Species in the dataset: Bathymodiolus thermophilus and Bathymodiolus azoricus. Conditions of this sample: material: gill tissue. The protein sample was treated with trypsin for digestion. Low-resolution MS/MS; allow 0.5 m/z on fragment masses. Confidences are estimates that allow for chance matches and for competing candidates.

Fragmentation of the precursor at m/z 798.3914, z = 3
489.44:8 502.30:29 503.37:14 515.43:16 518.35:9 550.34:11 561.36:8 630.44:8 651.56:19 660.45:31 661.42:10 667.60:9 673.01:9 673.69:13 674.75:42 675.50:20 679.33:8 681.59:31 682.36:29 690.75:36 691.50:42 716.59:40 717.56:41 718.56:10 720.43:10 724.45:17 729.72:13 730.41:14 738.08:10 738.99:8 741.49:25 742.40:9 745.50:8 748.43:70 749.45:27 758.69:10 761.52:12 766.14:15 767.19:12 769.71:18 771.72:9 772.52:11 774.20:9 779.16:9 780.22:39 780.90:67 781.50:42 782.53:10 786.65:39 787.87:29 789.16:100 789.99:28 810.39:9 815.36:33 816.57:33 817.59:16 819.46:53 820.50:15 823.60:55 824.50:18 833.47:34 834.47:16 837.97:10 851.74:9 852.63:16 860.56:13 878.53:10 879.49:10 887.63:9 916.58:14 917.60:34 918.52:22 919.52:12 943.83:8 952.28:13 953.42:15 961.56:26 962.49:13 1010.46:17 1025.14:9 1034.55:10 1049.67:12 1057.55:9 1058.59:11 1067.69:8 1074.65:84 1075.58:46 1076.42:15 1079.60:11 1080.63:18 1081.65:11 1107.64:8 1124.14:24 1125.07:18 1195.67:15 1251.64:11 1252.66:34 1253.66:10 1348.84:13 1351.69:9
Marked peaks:
m/z 489.44: y5
m/z 630.44: b11++
m/z 660.45: y14++
m/z 691.50: y7
m/z 720.43: b6
m/z 730.41: y8-H2O
m/z 748.43: y8
m/z 749.45: y8 iso1
m/z 780.90: y16++
m/z 819.46: y9
m/z 820.50: y9 iso1
m/z 823.60: b15++
m/z 833.47: b7
m/z 834.47: b7 iso1
m/z 918.52: y10
m/z 919.52: y10 iso1
m/z 952.28: y19++
m/z 961.56: b8
m/z 962.49: b8 iso1
m/z 1025.14: b20++
m/z 1057.55: b9-NH3
m/z 1058.59: y21++
m/z 1074.65: b9 or b21++
m/z 1124.14: b22++
Top candidate: NYNVNDIQIGQTDVAGN[Deamidated]SSGVVK, 0.90
PTMs: deamidation on N17; Elemental formula: C100H161N29O39; Monoisotopic mass: 2392.1506 Da; Stretches of unproven order: N1-Y2, N3-V4, N5-D6, G10-Q11, T12-D13, N17-S18, S19-G20